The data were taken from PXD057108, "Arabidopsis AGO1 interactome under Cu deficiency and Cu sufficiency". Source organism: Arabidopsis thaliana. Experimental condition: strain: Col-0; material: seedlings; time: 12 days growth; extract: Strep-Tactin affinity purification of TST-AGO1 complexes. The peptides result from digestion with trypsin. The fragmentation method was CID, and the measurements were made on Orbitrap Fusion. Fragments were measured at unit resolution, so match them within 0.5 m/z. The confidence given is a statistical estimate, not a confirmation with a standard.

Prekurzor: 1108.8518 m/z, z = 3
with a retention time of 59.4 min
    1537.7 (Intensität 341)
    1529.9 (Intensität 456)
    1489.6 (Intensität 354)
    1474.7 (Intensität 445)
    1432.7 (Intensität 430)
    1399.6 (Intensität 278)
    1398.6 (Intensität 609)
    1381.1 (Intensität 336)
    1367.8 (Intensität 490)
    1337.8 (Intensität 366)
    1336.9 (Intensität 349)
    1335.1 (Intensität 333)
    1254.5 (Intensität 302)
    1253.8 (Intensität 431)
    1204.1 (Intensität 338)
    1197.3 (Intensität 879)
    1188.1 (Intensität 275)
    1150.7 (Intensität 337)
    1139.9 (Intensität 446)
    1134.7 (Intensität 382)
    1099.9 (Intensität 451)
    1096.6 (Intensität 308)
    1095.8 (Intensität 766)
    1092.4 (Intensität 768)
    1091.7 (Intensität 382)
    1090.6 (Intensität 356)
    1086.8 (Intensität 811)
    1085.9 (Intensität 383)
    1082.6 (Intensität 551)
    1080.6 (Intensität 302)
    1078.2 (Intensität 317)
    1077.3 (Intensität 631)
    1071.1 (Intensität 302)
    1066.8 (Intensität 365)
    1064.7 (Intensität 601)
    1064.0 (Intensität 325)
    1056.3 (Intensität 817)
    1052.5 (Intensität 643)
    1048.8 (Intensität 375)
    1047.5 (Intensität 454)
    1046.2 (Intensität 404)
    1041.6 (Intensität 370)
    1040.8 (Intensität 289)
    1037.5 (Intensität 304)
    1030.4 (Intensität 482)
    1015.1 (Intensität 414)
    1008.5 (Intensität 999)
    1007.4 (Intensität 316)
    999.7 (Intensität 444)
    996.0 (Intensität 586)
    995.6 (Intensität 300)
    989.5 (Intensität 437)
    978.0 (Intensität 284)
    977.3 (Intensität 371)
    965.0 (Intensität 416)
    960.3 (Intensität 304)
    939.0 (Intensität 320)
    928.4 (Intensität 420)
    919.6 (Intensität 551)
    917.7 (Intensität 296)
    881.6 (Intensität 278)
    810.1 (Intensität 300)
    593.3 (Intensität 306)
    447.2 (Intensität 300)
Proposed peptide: EAENSDC(+57.02)LQGFQVC(+71.04)HSLGGGTGSGMGTLLISK
Probability: 35%
Alternative assignments: nothing close
Measured neutral mass: 3323.534 Da
Identified fragments:
  919.6 y9
  939.0 b16(2+)
  995.6 b17(2+)
  1037.5 y21(2+)
  1047.5 b9
  1052.5 b19(2+)
  1139.9 y23(2+)